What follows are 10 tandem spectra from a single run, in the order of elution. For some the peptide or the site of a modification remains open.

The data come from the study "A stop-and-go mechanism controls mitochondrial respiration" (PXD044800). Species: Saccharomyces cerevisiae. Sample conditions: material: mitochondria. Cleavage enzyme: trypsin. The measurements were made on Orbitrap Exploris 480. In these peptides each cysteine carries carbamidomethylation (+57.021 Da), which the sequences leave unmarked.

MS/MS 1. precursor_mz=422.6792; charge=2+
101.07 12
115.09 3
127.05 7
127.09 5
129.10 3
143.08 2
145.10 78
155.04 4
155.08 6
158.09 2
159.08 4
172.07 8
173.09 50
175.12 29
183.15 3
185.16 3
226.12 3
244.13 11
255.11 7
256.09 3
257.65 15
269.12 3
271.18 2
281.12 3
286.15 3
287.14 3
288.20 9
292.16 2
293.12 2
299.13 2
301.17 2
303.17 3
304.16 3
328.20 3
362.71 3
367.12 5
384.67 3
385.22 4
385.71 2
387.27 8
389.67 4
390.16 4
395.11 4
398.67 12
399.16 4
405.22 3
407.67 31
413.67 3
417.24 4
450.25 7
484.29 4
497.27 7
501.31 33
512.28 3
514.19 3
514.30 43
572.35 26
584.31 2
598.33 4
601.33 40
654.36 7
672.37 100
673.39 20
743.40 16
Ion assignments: no ion series assigned
Proposed sequence: unassigned
Neutral mass: 843.344 Da

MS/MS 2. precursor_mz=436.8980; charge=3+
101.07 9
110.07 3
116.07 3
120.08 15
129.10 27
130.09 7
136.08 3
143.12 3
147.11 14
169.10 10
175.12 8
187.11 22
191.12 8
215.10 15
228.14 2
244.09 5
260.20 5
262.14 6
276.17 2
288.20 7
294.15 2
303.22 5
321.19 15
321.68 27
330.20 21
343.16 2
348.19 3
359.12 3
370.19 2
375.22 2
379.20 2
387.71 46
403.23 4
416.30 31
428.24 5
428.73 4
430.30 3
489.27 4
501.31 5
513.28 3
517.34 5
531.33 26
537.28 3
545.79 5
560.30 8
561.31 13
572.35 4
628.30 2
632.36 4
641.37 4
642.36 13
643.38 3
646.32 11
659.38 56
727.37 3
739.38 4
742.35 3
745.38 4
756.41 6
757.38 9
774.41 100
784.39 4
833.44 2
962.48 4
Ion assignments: 147.11 [y1]; 260.20 [y2]; 430.30 [y4]; 517.34 [y5]; 632.36 [y6]; 833.44 [y8]; 962.48 [y9]; 545.79 [y10^2]; 129.10 [y1-H2O]; 130.09 [y1-NH3]; 537.28 [y10-NH3^2]; 191.12 [a2]; 120.08 [immonium F]
Proposed sequence: AFKENSN[Deamidated]SGIIK
Reliability: 80%
Other possibilities: AFKEN[Deamidated]SNSGIIK 10%
Neutral mass: 1307.672 Da

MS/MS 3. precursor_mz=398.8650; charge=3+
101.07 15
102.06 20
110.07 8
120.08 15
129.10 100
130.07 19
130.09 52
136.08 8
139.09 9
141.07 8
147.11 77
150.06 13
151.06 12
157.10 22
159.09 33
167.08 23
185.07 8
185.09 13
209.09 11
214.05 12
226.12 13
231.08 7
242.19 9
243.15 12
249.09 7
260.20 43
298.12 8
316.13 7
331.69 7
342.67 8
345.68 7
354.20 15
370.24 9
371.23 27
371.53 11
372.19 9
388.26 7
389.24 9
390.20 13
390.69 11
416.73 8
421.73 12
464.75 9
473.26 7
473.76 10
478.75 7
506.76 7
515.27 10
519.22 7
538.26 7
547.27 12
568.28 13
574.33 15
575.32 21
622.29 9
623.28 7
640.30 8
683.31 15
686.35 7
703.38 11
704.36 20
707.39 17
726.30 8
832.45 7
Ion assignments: 147.11 [y1]; 260.20 [y2]; 389.24 [y3]; 575.32 [y4]; 704.36 [y5]; 832.45 [y6]; 416.73 [y6^2]; 473.76 [y7^2]; 547.27 [y8^2]; 249.09 [b2]; 129.10 [y1-H2O]; 130.09 [y1-NH3]; 242.19 [y2-H2O]; 371.23 [y3-H2O]; 686.35 [y5-H2O]; 464.75 [y7-H2O^2]; 515.27 [y8-CH4SO^2]; 538.26 [y8-H2O^2]; 185.09 [b2-CH4SO]; 231.08 [b2-H2O]; 372.19 [NKE internal]; 519.22 [M[Oxidation]NKE internal]; 102.06 [immonium E]; 159.09 [immonium W]
Proposed sequence: TM[Oxidation]NKEWQ[Deamidated]LK
Reliability: 70%
Neutral mass: 1193.573 Da

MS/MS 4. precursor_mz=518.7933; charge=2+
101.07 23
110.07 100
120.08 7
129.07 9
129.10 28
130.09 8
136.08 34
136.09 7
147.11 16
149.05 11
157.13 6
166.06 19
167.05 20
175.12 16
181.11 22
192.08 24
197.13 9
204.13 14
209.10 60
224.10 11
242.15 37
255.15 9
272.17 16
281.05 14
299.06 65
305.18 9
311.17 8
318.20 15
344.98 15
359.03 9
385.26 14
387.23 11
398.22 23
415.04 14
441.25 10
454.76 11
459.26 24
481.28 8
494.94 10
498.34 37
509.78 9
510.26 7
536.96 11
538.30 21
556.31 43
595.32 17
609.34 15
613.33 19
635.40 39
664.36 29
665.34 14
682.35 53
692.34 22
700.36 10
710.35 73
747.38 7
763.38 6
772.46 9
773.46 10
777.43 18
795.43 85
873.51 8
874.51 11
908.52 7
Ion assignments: 147.11 [y1]; 204.13 [y2]; 305.18 [y3]; 459.26 [y5]; 556.31 [y6]; 613.33 [y7]; 682.35 [y8]; 795.43 [y9]; 398.22 [y9^2]; 908.52 [y10]; 454.76 [y10^2]; 129.07 [b2]; 242.15 [b3]; 481.28 [b6]; 129.10 [y1-H2O]; 130.09 [y1-NH3]; 441.25 [y5-H2O]; 538.30 [y6-H2O]; 595.32 [y7-H2O]; 777.43 [y9-H2O]; 101.07 [a2]; 224.10 [S[Dehydrated]GP internal]
Proposed sequence: GAILS[Dehydrated]GPPGTGK
Reliability: 85%
Mass error: +0.7 ppm
Bond coverage: 9 of 11
Neutral mass: 1035.572 Da

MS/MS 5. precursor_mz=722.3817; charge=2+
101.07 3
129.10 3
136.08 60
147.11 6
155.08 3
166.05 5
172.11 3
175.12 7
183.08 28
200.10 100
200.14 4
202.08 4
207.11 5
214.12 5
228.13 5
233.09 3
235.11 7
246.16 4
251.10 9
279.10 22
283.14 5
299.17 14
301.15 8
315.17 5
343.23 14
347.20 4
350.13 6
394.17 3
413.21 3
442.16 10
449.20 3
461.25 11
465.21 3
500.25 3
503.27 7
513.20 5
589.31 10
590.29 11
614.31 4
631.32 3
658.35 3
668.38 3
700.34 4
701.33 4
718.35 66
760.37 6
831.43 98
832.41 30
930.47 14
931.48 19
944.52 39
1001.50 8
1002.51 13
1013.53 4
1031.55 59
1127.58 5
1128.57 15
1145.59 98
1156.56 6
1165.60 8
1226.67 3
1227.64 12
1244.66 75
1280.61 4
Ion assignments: 175.12 [y1]; 246.16 [y2]; 347.20 [y3]; 461.25 [y4]; 590.29 [y5]; 718.35 [y6]; 831.43 [y7]; 944.52 [y8]; 1031.55 [y9]; 1145.59 [y10]; 1244.66 [y11]; 200.10 [b2]; 299.17 [b3]; 413.21 [b4]; 500.25 [b5]; 700.34 [y6-H2O]; 701.33 [y6-NH3]; 1013.53 [y9-H2O]; 1127.58 [y10-H2O]; 1128.57 [y10-NH3]; 1227.64 [y11-NH3]; 183.08 [b2-NH3]; 172.11 [a2]; 200.14 [QV-CO internal]; 202.08 [NS internal]; 214.12 [VN internal]; 228.13 [QV internal]; 283.14 [VNS-H2O internal]; 301.15 [VNS internal]; 315.17 [NSL internal]; 101.07 [immonium Q]
Proposed sequence: AQVNSLIQQ[Deamidated]NTAR
Reliability: 65%
Other possibilities: AQVNSLIQ[Deamidated]QNTAR 30%
Neutral mass: 1442.749 Da

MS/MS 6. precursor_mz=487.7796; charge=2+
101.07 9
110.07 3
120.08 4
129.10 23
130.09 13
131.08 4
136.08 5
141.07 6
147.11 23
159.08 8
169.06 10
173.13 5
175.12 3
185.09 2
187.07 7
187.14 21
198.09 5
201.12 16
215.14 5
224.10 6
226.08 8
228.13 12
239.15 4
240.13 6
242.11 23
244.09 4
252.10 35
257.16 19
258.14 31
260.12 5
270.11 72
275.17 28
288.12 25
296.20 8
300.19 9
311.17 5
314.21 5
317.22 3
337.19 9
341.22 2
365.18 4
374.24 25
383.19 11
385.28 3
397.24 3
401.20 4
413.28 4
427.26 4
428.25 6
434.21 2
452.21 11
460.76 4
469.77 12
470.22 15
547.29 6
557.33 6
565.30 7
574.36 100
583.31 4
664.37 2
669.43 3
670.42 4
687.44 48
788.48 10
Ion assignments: 147.11 [y1]; 275.17 [y2]; 374.24 [y3]; 574.36 [y5]; 687.44 [y6]; 788.48 [y7]; 187.07 [b2]; 288.12 [b3]; 401.20 [b4]; 129.10 [y1-H2O]; 130.09 [y1-NH3]; 257.16 [y2-H2O]; 258.14 [y2-NH3]; 557.33 [y5-NH3]; 669.43 [y6-H2O]; 670.42 [y6-NH3]; 169.06 [b2-H2O]; 270.11 [b3-H2O]; 383.19 [b4-H2O]; 470.22 [b5-H2O]; 583.31 [b6-H2O]; 159.08 [a2]; 260.12 [a3]; 173.13 [LS-CO internal]; 187.14 [TL-CO internal]; 201.12 [LS internal]; 215.14 [TL internal]; 228.13 [VQ internal]; 296.20 [LSL-H2O internal]; 300.19 [SLV internal]; 314.21 [LSL internal]; 341.22 [LVQ internal]; 413.28 [LSLV internal]; 428.25 [SLVQ internal]; 101.07 [immonium Q]
Proposed sequence: [Formyl]-GTTLSLVQK
Reliability: 90%
Mass error: +0.2 ppm
Bond coverage: 6 of 8
Neutral mass: 973.545 Da

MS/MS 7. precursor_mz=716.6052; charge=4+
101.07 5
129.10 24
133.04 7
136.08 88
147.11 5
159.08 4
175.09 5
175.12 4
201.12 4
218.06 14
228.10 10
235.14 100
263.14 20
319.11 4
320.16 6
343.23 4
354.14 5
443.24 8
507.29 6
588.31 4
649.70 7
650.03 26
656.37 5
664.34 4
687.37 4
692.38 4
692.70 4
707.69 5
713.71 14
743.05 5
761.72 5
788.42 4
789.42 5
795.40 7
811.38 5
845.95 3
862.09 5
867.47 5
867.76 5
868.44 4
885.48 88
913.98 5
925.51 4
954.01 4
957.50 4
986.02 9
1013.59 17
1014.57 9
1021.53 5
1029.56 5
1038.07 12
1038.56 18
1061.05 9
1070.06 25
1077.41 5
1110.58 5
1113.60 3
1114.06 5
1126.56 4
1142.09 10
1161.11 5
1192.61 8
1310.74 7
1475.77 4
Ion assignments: 175.12 [y1]; 588.31 [y5]; 687.37 [y6]; 788.42 [y7]; 885.48 [y8]; 443.24 [y8^2]; 1013.59 [y9]; 507.29 [y9^2]; 1475.77 [y12]; 913.98 [y15^2]; 957.50 [y16^2]; 986.02 [y17^2]; 1021.53 [y18^2]; 1070.06 [y19^2]; 713.71 [y19^3]; 1142.09 [y21^2]; 761.72 [y21^3]; 1192.61 [y22^2]; 795.40 [y22^3]; 867.76 [y24^3]; 263.14 [b2]; 320.16 [b3]; 867.47 [y8-H2O]; 868.44 [y8-NH3]; 1310.74 [y11-H2O]; 656.37 [y11-NH3^2]; 954.01 [y17-CH4SO^2]; 1061.05 [y19-H2O^2]; 235.14 [a2]; 159.08 [TG internal]; 201.12 [TV internal]; 218.06 [GC internal]; 319.11 [GCT internal]; 133.04 [immonium C(cam)]; 136.08 [immonium Y]
Proposed sequence: YVGCTGSPAGSHTIM[Oxidation]W[Oxidation]LKPTVNEVAR
Reliability: 70%
Neutral mass: 2862.392 Da

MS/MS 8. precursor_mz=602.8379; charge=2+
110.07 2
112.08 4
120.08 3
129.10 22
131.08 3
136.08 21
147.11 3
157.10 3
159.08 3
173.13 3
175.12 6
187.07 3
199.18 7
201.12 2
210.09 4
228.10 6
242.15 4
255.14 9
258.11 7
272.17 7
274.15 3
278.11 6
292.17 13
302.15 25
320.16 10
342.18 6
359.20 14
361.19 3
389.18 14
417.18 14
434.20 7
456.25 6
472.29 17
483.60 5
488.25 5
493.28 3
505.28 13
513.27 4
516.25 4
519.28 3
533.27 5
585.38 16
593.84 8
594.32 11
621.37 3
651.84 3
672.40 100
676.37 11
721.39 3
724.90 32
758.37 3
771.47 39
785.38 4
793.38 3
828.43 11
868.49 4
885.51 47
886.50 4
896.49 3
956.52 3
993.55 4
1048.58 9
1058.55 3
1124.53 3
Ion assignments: 175.12 [y1]; 272.17 [y2]; 359.20 [y3]; 472.29 [y4]; 585.38 [y5]; 672.40 [y6]; 771.47 [y7]; 885.51 [y8]; 1048.58 [y9]; 157.10 [b1]; 320.16 [b2]; 434.20 [b3]; 533.27 [b4]; 255.14 [y2-NH3]; 342.18 [y3-NH3]; 868.49 [y8-NH3]; 302.15 [b2-H2O]; 417.18 [b3-NH3]; 516.25 [b4-NH3]; 129.10 [a1]; 292.17 [a2]; 505.28 [a4]; 593.84 [precursor-H2O^2]; 594.32 [precursor-NH3^2]; 173.13 [SI-CO internal]; 201.12 [SI internal]; 278.11 [YN internal]; 136.08 [immonium Y]
Proposed sequence: [Formyl]-KYNVSIISPR
Reliability: 60%
Other possibilities: K[Formyl]YNVSIISPR 25%
Neutral mass: 1203.661 Da

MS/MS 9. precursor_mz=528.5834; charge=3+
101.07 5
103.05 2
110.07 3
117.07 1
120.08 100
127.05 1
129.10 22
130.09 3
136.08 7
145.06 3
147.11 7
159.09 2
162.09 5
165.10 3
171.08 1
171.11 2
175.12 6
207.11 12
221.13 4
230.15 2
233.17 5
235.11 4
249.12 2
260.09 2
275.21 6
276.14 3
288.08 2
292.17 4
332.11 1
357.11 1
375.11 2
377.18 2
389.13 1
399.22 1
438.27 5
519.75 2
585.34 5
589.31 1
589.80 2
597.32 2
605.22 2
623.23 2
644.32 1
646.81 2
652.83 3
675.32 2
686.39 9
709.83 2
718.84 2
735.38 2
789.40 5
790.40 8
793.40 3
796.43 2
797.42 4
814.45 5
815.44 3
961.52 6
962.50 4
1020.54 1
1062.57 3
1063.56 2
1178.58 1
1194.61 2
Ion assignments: 147.11 [y1]; 275.21 [y2]; 438.27 [y3]; 585.34 [y4]; 686.39 [y5]; 814.45 [y6]; 961.52 [y7]; 1062.57 [y8]; 589.31 [y9^2]; 646.81 [y10^2]; 675.32 [y11^2]; 718.84 [y12^2]; 235.11 [b2]; 623.23 [b6]; 129.10 [y1-H2O]; 130.09 [y1-NH3]; 796.43 [y6-H2O]; 797.42 [y6-NH3]; 399.22 [y6-NH3^2]; 709.83 [y12-H2O^2]; 605.22 [b6-H2O]; 207.11 [a2]; 117.07 [SG-CO internal]; 127.05 [SG-H2O internal]; 145.06 [SG internal]; 221.13 [TF-CO internal]; 249.12 [TF internal]; 260.09 [SGN[Deamidated] internal]; 276.14 [FQ internal]; 288.08 [GN[Deamidated]D internal]; 292.17 [YK internal]; 332.11 [N[Deamidated]DT internal]; 375.11 [SGN[Deamidated]D internal]; 377.18 [TFQ internal]; 389.13 [GN[Deamidated]DT internal]; 101.07 [immonium Q]; 120.08 [immonium F]; 136.08 [immonium Y]
Proposed sequence: FSGN[Deamidated]DTFQTFYKK
Reliability: 90%
Mass error: -1.3 ppm
Bond coverage: 12 of 12
Neutral mass: 1582.728 Da

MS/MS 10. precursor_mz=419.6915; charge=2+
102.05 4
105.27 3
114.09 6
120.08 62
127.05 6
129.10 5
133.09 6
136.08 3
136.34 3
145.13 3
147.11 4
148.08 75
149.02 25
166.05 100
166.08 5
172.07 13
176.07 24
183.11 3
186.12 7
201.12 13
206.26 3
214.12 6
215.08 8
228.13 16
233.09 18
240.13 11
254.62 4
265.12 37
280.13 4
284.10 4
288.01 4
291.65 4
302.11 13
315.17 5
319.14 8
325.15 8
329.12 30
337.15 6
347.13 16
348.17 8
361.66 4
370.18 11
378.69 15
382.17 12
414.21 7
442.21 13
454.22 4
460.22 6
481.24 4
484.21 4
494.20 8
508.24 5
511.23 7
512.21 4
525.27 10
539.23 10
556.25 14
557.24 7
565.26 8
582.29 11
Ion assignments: 166.05 [y1]; 265.12 [y2]; 176.07 [b1]; 233.09 [b2]; 347.13 [b3]; 460.22 [b4]; 102.05 [y1-CH4SO]; 201.12 [y2-CH4SO]; 315.17 [y3-CH4SO]; 215.08 [b2-H2O]; 329.12 [b3-H2O]; 442.21 [b4-H2O]; 556.25 [b5-H2O]; 557.24 [b5-NH3]; 148.08 [a1]; 319.14 [a3]; 172.07 [GN internal]; 186.12 [NV-CO internal]; 214.12 [NV internal]; 228.13 [NL internal]; 120.08 [immonium F]
Proposed sequence: [Formyl]-FGNLNVM[Oxidation]
Reliability: 85%
Mass error: -0.8 ppm
Bond coverage: 6 of 6
Neutral mass: 837.368 Da